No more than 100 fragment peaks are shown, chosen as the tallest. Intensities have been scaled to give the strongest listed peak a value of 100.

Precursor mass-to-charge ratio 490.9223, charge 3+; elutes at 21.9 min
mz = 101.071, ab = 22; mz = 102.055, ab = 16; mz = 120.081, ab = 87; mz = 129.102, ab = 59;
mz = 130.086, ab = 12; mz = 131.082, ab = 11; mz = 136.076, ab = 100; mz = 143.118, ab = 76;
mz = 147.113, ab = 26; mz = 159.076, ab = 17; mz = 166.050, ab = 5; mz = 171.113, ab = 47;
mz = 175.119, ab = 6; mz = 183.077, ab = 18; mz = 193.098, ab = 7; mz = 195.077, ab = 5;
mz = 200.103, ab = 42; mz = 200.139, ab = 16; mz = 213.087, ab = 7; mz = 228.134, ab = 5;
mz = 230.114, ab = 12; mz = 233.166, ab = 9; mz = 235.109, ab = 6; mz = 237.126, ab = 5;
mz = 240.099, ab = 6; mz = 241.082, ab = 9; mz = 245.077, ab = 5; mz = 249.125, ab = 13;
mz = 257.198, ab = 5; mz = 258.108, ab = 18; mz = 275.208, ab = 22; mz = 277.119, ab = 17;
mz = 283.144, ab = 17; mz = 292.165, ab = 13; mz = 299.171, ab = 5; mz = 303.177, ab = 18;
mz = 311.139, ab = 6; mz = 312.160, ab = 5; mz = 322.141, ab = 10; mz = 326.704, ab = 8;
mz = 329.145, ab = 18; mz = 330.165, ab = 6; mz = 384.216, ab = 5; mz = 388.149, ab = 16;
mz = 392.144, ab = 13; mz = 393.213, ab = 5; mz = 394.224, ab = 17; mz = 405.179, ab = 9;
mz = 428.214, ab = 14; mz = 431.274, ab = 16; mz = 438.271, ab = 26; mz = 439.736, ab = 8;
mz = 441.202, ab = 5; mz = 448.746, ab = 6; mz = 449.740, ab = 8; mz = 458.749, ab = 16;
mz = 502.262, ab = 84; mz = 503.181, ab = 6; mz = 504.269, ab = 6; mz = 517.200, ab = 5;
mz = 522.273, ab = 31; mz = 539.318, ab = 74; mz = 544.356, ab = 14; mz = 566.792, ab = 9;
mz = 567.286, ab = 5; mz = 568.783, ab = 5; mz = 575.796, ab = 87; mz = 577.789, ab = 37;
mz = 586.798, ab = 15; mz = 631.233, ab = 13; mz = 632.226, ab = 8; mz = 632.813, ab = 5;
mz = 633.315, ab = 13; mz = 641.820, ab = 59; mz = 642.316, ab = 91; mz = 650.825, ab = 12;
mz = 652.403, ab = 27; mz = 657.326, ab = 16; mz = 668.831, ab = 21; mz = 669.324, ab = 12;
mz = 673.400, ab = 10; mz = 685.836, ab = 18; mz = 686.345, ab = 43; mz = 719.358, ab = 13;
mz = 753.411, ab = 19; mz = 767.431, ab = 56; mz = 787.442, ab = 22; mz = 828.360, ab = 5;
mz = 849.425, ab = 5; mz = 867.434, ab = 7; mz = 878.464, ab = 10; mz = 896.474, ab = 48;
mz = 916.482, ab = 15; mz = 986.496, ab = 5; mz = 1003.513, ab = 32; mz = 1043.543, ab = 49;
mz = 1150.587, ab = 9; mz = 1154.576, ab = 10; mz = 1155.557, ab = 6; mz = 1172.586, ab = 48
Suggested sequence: VAQEFEDITYKK
Assignment confidence: confident, 99%
Order not shown by the fragments: none
Peak assignments:
136.08 → immonium Y
642.32 → y10-NH3^2+
120.08 → immonium F
143.12 → a2
539.32 → y4
129.10 → y1-H2O
641.82 → y10-H2O^2+
767.43 → y6
1043.54 → y8
1172.59 → y9
896.47 → y7
171.11 → b2
686.35 → y11^2+
200.10 → internal-AQ
577.79 → y9-H2O^2+
522.27 → y8^2+
652.40 → y5
147.11 → y1
438.27 → y3
275.21 → y2
101.07 → immonium Q
258.11 → internal-QE
329.15 → internal-AQE
277.12 → internal-EF
102.06 → immonium E
586.80 → y9^2+
428.21 → b4
392.14 → internal-FED
292.17 → internal-YK
249.13 → internal-EF-CO
230.11 → internal-QE-CO
130.09 → y1-NH3
650.83 → y10^2+
878.46 → y7-H2O
1154.58 → y9-H2O
405.18 → internal-QEF
326.70 → y5^2+
439.74 → y7-H2O^2+
240.10 → internal-QE-H2O
1155.56 → y9-NH3
330.17 → internal-DIT
393.21 → internal-TYK
299.17 → b3
384.22 → y6^2+
257.20 → y2-H2O
245.08 → internal-ED

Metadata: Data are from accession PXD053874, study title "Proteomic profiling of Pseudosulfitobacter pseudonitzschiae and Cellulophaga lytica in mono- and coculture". Species in the dataset: Cellulophaga lytica and Pseudosulfitobacter pseudonitzschiae. Experimental condition: material: cells from agar colonies; medium: RMAR agar (1.2% agar). The proteins had been digested by trypsin. Instrument: Orbitrap Exploris 480 (fragmentation by HCD).